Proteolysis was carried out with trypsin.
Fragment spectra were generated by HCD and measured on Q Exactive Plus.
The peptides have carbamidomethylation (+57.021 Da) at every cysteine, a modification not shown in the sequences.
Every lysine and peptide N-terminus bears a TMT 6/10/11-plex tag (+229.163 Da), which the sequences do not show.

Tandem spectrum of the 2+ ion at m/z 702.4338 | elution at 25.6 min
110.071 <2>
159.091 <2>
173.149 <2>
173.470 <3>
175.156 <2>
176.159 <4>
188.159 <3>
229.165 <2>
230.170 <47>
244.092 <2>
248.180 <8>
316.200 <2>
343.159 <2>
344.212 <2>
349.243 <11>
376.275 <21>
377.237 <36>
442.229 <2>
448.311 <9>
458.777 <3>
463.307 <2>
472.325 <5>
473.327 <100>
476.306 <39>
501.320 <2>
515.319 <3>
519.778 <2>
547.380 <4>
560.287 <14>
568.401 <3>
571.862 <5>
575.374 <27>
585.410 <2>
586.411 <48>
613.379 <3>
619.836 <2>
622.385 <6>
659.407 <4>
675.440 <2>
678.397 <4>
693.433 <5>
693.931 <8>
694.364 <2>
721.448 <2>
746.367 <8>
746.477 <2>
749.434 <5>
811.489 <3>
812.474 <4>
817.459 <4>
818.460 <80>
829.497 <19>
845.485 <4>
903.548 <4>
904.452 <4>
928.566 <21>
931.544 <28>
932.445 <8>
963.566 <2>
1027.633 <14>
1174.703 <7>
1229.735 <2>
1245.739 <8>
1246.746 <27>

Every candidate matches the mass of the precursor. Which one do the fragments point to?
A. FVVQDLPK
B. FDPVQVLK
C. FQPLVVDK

A - FVVQDLPK. Matched b and y ions: 11 for A, 3 for B and 3 for C.

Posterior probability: 99%
Peak labels: 230.170 = tag ion; 244.092 = internal-QD; 343.159 = internal-VQD; 349.243 = a1; 376.275 = y1; 377.237 = b1; 442.229 = internal-VVQD; 448.311 = a2; 473.327 = y2; 476.306 = b2; 547.380 = a3; 568.401 = y3-H2O; 575.374 = b3; 586.411 = y3; 693.433 = precursor-H2O^2; 693.931 = precursor-H2O^2 M+1; 811.489 = y5-H2O; 812.474 = y5-NH3; 818.460 = b5; 829.497 = y5; 903.548 = a6; 928.566 = y6; 931.544 = b6; 1027.633 = y7
Probable co-eluting peptide: NTDWWPK [z=2] - 560.287 = b3; 659.407 = y3; 746.367 = b4; 845.485 = y4; 932.445 = b5